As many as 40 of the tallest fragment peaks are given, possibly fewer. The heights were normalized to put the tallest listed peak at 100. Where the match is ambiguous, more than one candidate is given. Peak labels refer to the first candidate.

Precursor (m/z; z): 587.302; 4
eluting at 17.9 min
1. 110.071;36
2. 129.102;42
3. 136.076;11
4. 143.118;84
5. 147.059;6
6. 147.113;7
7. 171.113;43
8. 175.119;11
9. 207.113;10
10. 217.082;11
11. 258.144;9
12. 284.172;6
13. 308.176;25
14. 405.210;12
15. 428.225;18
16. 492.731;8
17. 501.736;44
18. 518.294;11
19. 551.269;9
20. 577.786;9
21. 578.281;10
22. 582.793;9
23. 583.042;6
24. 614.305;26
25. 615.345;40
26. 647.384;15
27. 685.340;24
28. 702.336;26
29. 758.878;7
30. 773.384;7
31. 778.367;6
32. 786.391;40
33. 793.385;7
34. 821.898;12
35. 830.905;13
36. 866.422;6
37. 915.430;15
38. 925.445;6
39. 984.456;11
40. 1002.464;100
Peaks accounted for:
| m/z | ion |
|---|---|
| 129.102 | a2 |
| 615.345 | y5 |
| 110.071 | imm. H |
| 702.336 | b14^2 |
| 308.176 | y5^2 |
| 685.340 | y14-NH3^2 |
| 830.905 | b17^2 |
| 405.210 | y3 |
| 821.898 | b17-H2O^2 |
| 518.294 | y4 |
| 175.119 | y1 |
| 582.793 | precursor-H2O^4 |
| 258.144 | int GLS |
| 758.878 | b15^2 |
| 793.385 | b16-H2O^2 |
| 866.422 | b18^2 |
| 583.042 | precursor-NH3^4 |
Interpretation: VGVEANPRHEEAGGLSGAPLTER
Certainty: 90%
Theoretical neutral mass: 2345.1724 Da; Bond coverage: 7 of 22; Protein's organism: Akkermansia muciniphila; Order not shown by the fragments: V1-G14, S16-G17, T21-E22

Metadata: Sample organism: Akkermansia muciniphila ATCC BAA-835. Conditions of this sample: strain: MucT (ATCC BAA-835); material: cells; medium: basal medium; treatment: vehicle control; time: 21 h. Protein digestion was performed with trypsin. Instrument used: Orbitrap Exploris 480. Fragmentation used: HCD.